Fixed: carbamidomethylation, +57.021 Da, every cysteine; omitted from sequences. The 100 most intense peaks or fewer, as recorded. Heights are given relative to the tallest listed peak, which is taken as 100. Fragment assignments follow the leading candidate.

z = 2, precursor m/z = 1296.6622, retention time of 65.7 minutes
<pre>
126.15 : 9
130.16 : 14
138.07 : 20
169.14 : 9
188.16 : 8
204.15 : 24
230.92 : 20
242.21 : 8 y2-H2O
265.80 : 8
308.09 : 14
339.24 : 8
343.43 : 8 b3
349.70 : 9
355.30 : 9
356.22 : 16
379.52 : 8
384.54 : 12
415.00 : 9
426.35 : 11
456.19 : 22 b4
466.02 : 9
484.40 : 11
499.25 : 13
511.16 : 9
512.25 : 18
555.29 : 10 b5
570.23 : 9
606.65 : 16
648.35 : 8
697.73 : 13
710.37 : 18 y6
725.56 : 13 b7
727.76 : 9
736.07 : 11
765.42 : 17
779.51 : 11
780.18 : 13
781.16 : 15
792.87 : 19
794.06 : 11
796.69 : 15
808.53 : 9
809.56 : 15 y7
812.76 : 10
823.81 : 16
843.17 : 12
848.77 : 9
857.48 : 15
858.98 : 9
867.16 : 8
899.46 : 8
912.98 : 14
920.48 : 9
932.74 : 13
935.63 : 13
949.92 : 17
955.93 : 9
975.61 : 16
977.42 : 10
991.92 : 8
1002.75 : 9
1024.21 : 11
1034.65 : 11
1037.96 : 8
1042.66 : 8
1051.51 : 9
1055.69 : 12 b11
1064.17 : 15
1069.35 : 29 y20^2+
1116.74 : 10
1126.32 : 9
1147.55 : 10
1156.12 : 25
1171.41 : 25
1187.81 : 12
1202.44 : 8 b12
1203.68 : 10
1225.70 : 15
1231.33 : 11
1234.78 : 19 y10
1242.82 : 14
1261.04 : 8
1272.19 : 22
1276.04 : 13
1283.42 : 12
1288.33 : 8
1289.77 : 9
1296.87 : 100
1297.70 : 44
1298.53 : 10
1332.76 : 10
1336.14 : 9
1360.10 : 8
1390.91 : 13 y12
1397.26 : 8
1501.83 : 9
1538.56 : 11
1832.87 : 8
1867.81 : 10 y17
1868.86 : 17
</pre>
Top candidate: DKVIVGISGGEFGVQCHVTAYDLK - strong
Modifications: only the fixed ones; Monoisotopic mass: 2591.3054 Da; Precursor error: +1.7 ppm; Intensity explained: 14%; Bond coverage: 9 of 23; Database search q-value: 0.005; Precursor neutral mass: 2591.310 Da; Residues the ladder does not order: D1-V3, G6-I7, S8-E11, G13-V14, Q15-H17, T19-K24

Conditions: Source species: Methylorubrum extorquens PA1. Sample details: strain: PA1; material: bacterial cells; setting: in planta (Arabidopsis thaliana phyllosphere). For digestion, trypsin was used. Note that the data were acquired on Orbitrap Fusion with HCD fragmentation. Fragment m/z values are accurate only to about 0.5.